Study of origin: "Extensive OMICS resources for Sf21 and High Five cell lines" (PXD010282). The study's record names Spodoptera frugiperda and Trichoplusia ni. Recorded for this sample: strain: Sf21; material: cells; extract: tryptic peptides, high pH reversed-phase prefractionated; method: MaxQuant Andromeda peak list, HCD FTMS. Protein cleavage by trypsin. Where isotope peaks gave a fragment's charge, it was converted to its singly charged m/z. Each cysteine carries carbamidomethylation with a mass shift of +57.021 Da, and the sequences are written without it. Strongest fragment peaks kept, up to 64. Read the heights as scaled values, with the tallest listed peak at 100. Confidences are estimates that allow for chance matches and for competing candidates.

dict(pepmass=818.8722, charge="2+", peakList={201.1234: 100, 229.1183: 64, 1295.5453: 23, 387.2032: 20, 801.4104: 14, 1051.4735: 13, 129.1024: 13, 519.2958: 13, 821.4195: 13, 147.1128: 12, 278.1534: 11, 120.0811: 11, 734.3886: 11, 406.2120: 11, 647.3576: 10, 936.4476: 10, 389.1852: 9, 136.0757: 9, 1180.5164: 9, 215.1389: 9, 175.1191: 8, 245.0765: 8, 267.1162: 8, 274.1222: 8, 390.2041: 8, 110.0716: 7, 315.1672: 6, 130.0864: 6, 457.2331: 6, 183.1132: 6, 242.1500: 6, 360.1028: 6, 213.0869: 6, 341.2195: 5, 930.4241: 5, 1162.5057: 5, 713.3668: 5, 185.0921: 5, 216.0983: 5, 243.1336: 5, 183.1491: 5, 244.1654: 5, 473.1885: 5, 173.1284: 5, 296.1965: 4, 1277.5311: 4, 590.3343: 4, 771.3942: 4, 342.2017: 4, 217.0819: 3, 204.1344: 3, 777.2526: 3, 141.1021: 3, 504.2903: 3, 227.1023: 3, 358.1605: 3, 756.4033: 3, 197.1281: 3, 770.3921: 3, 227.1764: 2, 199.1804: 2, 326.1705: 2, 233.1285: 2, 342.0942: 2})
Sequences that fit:
1) DIIDEDDSSGALQMK, probability 65%
2) DIIDEDDSSAGLQMK, probability 30%
More than one peptide fits the precursor and some of the fragments.
Peak assignments (first sequence):
y1-H2O 129.10
y1-NH3 130.09
y1 147.11
int. II-CO 199.18
a2 201.12
int. SGA 216.10
int. DE-CO 217.08
int. II 227.18
b2 229.12
int. LQ 242.15
int. DE 245.08
y2 278.15
int. DED-H2O 342.09
b3 342.20
int. IDE 358.16
int. DED 360.10
y3-NH3 389.19
y3 406.21
b4 457.23
int. IDED 473.19
y4 519.30
y5 590.33
y6 647.36
y7 734.39
y8 821.42
y9 936.45
y10 1051.47
y11-H2O 1162.51
y11 1180.52
y12-H2O 1277.53
y12 1295.55